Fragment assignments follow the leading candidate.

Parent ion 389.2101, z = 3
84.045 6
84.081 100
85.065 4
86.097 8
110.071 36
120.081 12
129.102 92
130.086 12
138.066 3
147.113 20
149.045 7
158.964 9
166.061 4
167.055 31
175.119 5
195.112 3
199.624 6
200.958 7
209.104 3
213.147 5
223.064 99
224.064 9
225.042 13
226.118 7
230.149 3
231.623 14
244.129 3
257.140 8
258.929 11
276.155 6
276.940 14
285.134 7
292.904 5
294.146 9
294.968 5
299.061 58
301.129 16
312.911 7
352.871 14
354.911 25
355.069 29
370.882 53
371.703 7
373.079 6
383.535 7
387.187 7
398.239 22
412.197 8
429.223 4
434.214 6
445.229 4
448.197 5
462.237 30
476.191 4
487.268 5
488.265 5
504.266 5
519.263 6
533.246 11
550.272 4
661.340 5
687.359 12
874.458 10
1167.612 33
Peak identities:
  84.081 K-NH3 immonium
  110.071 H immonium
  120.081 F immonium
  129.102 y1-H2O
  130.086 y1-NH3
  147.113 y1
  199.624 y4-CH4SO++
  230.149 y2-CH4SO
  231.623 y4++
  294.146 y2
  383.535 precursor-NH3+++
  398.239 y4-CH4SO
  412.197 b3-NH3
  429.223 b3
  462.237 y4
  487.268 y8-CH4SO++
  519.263 y8++
  687.359 b5-NH3
  874.458 y7
Shortlist:
#1 KYHFKPAM[+15.9949]K	99%
Precursor error: -2.5 ppm
Intensity explained: 41%
Cleavages seen: 6 of 8
Protein match: A-type ATP synthase subunit A (atpA, A0A060HN08)
Taxon: Nitrososphaera viennensis
Precursor neutral mass: 1164.608 Da
Stretches of unproven order: F4-K5, P6-A7

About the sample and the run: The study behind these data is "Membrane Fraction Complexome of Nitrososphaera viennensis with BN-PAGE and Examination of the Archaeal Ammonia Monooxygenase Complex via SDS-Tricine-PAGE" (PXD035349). Source organism: Nitrososphaera viennensis EN76. Experimental condition: strain: EN76; material: membrane fraction; medium: freshwater medium with ammonium chloride and pyruvate; setting: continuous bioreactor culture; extract: n-dodecyl-beta-D-maltoside solubilised membrane proteins, gel bands. The protease used was trypsin. Tandem mass spectra were obtained on Q Exactive HF. These are deconvoluted peaks, so an ion of higher charge, the precursor included, can appear at its 1+ m/z.